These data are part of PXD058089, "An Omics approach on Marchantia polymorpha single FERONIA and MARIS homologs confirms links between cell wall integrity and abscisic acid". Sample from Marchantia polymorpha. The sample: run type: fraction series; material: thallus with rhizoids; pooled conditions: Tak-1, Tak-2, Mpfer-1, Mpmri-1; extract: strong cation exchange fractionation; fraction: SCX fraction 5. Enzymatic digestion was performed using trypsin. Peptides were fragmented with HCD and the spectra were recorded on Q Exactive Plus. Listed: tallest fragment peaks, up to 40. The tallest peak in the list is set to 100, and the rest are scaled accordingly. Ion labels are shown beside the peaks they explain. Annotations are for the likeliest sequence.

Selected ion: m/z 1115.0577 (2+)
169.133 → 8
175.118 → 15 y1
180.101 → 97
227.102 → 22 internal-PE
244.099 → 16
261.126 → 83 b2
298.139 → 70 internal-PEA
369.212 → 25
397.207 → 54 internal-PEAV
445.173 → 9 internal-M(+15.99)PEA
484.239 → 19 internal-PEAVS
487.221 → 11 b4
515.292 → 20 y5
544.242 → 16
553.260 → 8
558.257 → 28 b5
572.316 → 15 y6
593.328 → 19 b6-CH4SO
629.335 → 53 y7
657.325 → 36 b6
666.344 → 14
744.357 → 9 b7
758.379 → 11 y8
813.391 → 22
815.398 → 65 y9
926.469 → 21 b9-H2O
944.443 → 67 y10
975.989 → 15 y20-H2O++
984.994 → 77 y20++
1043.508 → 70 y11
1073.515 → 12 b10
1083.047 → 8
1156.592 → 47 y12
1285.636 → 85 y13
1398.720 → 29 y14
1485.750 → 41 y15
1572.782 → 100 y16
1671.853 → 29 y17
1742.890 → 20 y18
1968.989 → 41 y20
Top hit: IM(+15.99)PEAVSSIEIVEGEGGPGSVR
Match confidence: 0.99
Elemental formula: C94H157N25O35S
Calculated mass: 2228.0995 Da
Explained intensity: 85%
Bond coverage: 16 of 21
Protein match: Bet v I/Major latex protein domain-containing protein (AXG93_4776s1230, A0A176VSB3)
Residues the ladder does not order: I1-M2, P3-E4, P18-V21